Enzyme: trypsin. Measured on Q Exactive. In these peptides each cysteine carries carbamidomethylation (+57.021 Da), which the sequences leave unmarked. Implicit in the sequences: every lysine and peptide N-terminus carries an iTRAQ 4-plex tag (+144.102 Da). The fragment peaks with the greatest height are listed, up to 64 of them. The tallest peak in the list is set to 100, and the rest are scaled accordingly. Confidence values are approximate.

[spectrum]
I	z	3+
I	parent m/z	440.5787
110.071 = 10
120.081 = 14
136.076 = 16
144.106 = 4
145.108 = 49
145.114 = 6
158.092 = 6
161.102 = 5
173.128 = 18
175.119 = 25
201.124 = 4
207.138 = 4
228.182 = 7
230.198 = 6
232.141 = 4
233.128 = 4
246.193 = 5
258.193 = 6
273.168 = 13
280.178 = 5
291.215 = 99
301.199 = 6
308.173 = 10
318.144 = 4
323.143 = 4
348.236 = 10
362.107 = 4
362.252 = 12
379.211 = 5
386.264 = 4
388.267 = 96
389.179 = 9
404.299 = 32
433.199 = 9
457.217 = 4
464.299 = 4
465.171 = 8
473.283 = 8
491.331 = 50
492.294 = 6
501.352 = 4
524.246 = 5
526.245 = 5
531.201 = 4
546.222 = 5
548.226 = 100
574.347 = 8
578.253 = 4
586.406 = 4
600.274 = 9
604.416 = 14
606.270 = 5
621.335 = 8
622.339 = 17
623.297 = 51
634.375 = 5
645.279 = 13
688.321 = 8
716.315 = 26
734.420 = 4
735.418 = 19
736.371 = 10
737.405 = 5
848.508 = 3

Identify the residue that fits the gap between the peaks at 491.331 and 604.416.
Spacing 113.085 -> leucine or isoleucine (L/I), residue mass 113.084.

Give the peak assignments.
291.215: y1; 404.299: y2; 491.331: y3; 604.416: y4; 273.168: b1; 433.199: b2; 548.226: b3; 645.279: b4; 716.315: b5; 586.406: y4-H2O; 531.201: b3-NH3; 688.321: a5; 145.108: cleaved tag

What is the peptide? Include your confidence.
{"QCDPALSLK": "99%"}

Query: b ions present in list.
b1, b2, b3, b4 and b5.

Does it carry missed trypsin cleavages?
It has none.